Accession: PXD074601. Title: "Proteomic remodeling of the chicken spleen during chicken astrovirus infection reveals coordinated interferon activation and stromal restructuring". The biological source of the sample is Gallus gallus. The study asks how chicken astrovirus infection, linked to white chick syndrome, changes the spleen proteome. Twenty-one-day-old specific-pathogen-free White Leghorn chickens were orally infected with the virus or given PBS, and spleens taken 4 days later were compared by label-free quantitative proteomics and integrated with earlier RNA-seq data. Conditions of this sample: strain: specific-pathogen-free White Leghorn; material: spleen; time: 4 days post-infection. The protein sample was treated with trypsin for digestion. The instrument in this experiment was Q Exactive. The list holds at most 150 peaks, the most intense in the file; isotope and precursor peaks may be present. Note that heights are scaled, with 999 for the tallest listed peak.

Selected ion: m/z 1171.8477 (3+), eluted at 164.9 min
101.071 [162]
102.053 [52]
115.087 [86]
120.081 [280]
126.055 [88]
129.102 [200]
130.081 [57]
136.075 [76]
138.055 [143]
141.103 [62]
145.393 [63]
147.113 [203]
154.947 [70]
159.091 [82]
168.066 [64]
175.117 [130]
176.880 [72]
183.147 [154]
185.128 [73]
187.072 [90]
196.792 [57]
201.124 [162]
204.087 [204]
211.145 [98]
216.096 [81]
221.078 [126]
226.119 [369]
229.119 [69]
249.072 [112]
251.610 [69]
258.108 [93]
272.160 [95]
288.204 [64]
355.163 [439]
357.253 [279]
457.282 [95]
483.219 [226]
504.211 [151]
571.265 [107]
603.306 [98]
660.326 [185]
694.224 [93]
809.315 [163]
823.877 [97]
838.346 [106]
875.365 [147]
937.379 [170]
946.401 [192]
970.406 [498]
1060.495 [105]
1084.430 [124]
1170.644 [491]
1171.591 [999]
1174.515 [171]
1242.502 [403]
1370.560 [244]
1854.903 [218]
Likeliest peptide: DLPSGFDGWQAIDATPQEQSQGTFQC(+45.99)GPC(+45.99)PLK
Match probability: 90%
Molecular formula: C151H225N39O50S4
Bond coverage: 12 of 31
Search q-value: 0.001
Residues the ladder does not order: D1-L2, P3-A11, I12-T15, P16-S20, G22-T23, P28-C29, P30-L31
Interpreted peaks: 147.113 y1 +K; 357.253 y3 +PL; 603.306 y5 +PC(+45.99); 660.326 y6 +G; 809.315 y7 +C(+45.99); 937.379 y8 +Q; 1084.430 y9 +F; 1242.502 y11 +GT; 1370.560 y12 +Q; 970.406 y17^2; 229.119 b2 +DL; 1174.515 b11; 129.102 y1-H2O; 201.124 a2; 355.163 internal-PQE; 483.219 internal-PQEQ; 504.211 internal-PSGFD; 101.071 Q immonium; 120.081 F immonium; 159.091 W immonium